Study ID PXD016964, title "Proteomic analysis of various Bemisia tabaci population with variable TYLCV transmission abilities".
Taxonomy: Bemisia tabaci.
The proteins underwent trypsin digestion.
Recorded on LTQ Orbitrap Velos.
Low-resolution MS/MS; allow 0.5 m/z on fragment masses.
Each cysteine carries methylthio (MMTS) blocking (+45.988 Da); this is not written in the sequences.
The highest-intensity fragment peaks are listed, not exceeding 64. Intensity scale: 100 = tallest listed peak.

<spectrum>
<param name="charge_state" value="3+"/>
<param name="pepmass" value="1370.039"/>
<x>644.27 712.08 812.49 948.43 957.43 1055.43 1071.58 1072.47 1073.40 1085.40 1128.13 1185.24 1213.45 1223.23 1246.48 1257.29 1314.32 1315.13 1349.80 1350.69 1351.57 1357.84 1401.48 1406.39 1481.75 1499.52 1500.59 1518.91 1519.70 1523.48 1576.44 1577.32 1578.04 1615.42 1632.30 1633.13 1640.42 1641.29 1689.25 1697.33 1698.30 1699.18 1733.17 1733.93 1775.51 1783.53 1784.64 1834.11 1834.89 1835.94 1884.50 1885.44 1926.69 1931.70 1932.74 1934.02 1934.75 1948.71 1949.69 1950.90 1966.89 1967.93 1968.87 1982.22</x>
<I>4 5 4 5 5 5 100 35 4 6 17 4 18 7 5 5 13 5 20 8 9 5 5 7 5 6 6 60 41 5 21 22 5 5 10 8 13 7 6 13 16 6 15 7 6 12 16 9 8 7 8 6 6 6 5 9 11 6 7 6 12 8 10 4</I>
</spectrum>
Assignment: LQVTTTANQDPLQATTGLIPLFGIDVWEHAYYLQYK
Probability correct: 99%
Mods: none | Calculated monoisotopic mass: 4107.0993 Da | Matched intensity: 58% | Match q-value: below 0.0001 | Measured neutral mass: 4107.095 Da | Residues whose order the peaks leave open: L1-Q2, P11-Q13, G17-L18, P20-L21, G23-D25, V26-E28, A30-Y31, Y32-K36
Fragment assignments: 644.27 = b6, 948.43 = y7, 957.43 = b9, 1055.43 = b10-NH3, 1071.58 = y17++, 1085.40 = y8, 1128.13 = y18++, 1213.45 = y20++, 1314.32 = y22++, 1349.80 = y23++, 1499.52 = y11, 1500.59 = y11 M+1, 1518.91 = y26++, 1576.44 = y27++, 1640.42 = y28++, 1697.33 = y29++, 1698.30 = b31++, 1733.17 = y30++, 1783.53 = y31++, 1784.64 = y14, 1834.11 = y32++, 1884.50 = y33++, 1931.70 = y15, 1932.74 = y15 M+1, 1934.02 = y34++, 1966.89 = b19, 1967.93 = b19 M+1